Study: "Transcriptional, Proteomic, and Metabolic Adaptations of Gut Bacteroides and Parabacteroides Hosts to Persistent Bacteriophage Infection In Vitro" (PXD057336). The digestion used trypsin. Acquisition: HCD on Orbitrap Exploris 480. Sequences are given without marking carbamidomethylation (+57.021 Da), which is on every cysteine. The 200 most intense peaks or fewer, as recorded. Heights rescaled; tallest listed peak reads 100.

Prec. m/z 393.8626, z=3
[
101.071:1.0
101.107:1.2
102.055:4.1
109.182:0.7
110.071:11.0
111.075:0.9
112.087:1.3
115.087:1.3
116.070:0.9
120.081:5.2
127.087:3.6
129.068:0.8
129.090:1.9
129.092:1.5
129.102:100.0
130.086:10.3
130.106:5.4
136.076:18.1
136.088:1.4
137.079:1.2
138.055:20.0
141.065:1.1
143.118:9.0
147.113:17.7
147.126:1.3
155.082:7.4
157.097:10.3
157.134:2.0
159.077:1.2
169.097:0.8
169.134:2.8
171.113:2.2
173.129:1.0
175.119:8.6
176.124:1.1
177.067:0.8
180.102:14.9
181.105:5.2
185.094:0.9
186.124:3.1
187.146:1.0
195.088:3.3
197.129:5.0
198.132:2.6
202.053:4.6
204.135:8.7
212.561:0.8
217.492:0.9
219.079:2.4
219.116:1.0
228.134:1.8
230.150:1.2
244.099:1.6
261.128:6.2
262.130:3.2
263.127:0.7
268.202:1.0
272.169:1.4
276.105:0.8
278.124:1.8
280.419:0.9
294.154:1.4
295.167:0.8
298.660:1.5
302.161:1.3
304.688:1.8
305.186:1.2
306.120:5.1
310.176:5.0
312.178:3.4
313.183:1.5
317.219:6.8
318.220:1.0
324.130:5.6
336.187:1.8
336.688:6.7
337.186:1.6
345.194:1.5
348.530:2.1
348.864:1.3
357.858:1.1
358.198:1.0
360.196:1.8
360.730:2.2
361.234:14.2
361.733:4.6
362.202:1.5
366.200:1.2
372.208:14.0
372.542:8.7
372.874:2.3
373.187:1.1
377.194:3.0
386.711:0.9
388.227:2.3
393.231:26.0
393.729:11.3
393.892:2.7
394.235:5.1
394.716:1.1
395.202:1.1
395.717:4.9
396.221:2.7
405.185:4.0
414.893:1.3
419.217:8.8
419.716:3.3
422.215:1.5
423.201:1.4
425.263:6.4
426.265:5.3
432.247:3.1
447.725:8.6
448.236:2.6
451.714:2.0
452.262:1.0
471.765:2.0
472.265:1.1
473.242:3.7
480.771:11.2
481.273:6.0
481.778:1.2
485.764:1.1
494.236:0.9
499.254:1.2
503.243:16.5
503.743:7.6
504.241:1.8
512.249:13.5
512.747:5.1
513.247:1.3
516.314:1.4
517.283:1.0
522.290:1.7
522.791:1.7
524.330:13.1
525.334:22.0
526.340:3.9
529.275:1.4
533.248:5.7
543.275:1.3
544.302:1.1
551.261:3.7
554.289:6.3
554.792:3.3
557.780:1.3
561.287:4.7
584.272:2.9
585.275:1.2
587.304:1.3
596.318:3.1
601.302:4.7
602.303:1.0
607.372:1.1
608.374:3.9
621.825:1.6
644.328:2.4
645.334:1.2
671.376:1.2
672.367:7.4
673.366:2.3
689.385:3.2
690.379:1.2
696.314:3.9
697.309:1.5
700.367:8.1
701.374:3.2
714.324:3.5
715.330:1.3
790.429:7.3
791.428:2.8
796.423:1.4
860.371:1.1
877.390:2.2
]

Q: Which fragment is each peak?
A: y1 +K 147.113, y2 +Y 310.176, y3 +Y 473.242, y4 +Q 601.302, y5 +V 700.367, y6++ +H 419.217, y7++ +G 447.725, y8++ +E 512.249, b2 +GV 157.097, y1-NH3 130.086, y4-NH3 584.272, y8-H2O++ 503.243, b6-H2O 561.287, a2 129.102, GH internal 195.088, VQ internal 228.134, GHV internal 294.154, EGH-H2O internal 306.120, EGH internal 324.130, GHVQ internal 422.215, VEGH internal 423.201, imm Q 101.071, imm K 101.107, imm E 102.055, imm H 110.071, imm Y 136.076, imm H 13C 111.075, a2 13C 130.106, imm Y 13C 137.079, y6++ 13C 419.716, y8-H2O++ 13C 503.743, y8-H2O++ 13C2 504.241, y8++ 13C 512.747, y8++ 13C2 513.247, y4-NH3 13C 585.275, y4 13C 602.303, y5 13C 701.374

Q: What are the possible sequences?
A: GVEGHVQYYK, strong, 90%
Likely co-fragmented peptide: AM[+15.9949]GITKEDIGK, charge 3, m/z 393.54; its peaks: y2 204.135, b2 219.079, y3 317.219, y4 432.247, y6 689.385, y7 790.429